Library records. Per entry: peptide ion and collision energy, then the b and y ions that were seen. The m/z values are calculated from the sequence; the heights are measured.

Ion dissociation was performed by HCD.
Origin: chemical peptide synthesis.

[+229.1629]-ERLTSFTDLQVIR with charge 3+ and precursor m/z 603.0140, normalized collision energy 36
175.1190 / 3704 y1
258.1606 / 1111 b2++
288.2030 / 741 y2
387.2714 / 741 y3
408.7425 / 741 b5++
482.2767 / 370 b6++
515.3300 / 1482 y4
532.8005 / 370 b7++
590.3220 / 10000 y10++
628.4141 / 5186 y5
646.8641 / 2222 y11++
710.8853 / 5557 b10++
743.4410 / 2222 y6
760.4196 / 1482 b11++
816.9615 / 741 b12++
844.4887 / 2222 y7
991.5571 / 741 y8
1078.5891 / 741 y9
1179.6207 / 1111 b8
1292.7048 / 741 b9

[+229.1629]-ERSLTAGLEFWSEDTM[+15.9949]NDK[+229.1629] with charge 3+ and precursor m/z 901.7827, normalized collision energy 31
376.2757 / 7500 y1
491.3027 / 1250 y2
529.3138 / 1250 b8++
593.8351 / 10000 b9++
605.3456 / 5000 y3
667.3693 / 10000 b10++
752.3810 / 2500 y4
760.4089 / 5000 b11++
803.9250 / 3750 b12++
853.4287 / 5000 y5
868.4463 / 5000 b13++
925.9597 / 7500 b14++
968.4556 / 2500 y6
976.4836 / 2500 b15++
1057.6204 / 1250 b8
1097.4982 / 1250 y7
1184.5303 / 5000 y8
1186.6630 / 3750 b9
1333.7313 / 3750 b10

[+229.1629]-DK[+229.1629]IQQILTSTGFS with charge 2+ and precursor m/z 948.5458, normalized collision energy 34
253.1183 / 606 y2
310.1397 / 101 y3
345.1971 / 1010 b1
411.1874 / 202 y4
498.2195 / 101 y5
592.8738 / 10000 b6++
599.2672 / 101 y6
649.4158 / 7776 b7++
699.9397 / 3937 b8++
702.4550 / 505 b2
743.4557 / 1010 b9++
793.9796 / 404 b10++
815.5391 / 606 b3
822.4902 / 1212 b11++
896.0245 / 404 b12++
943.5977 / 808 b4
1071.6562 / 1515 b5
1184.7404 / 1111 b6
1297.8243 / 707 b7
1398.8721 / 202 b8

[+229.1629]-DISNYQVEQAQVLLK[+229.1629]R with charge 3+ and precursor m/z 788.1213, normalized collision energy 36
175.1190 / 5684 y1
345.1971 / 8408 b1
379.7761 / 682 y4++
429.3103 / 454 y5++
458.2812 / 4319 b2
493.3396 / 682 y6++
532.3768 / 909 y2
545.3132 / 2500 b3
592.8875 / 2954 y8++
645.4609 / 1136 y3
657.4088 / 1364 y9++
659.3562 / 10000 b4
706.9430 / 1364 y10++
770.9722 / 1591 y11++
822.4195 / 5908 b5
852.5039 / 909 y12++
857.6134 / 1364 y5
950.4781 / 7729 b6
953.0414 / 1818 y14++
985.6720 / 1818 y6
1009.5834 / 1136 y15++
1049.5465 / 2727 b7
1056.7091 / 3181 y7
1094.6226 / 4319 b15++
1178.5891 / 2500 b8
1184.7677 / 2273 y8
1313.8103 / 4092 y9
1377.6848 / 909 b10
1412.8787 / 2273 y10
1540.9373 / 682 y11

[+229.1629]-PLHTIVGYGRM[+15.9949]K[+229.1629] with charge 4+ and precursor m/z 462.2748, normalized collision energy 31
289.1866 / 6113 b3++
339.7104 / 7778 b4++
340.2097 / 2222 y3++
376.2757 / 5000 y1
396.2525 / 1111 b5++
440.3070 / 8887 b2
445.7867 / 555 b6++
450.2522 / 555 y5++
478.7629 / 5000 y6++
523.3112 / 555 y2
528.2971 / 10000 y7++
577.3660 / 2778 b3
584.3398 / 1111 b9++
584.8391 / 4443 y8++
635.3630 / 3889 y9++

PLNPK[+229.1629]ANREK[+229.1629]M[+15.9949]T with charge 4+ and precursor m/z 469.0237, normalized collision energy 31
211.1441 / 1500 b2
325.1870 / 1000 b3
484.6183 / 200 y8+++
516.9692 / 6899 y9+++
547.7949 / 400 y7++
554.9836 / 10000 y10+++
592.6783 / 5000 y11+++
753.4014 / 200 y4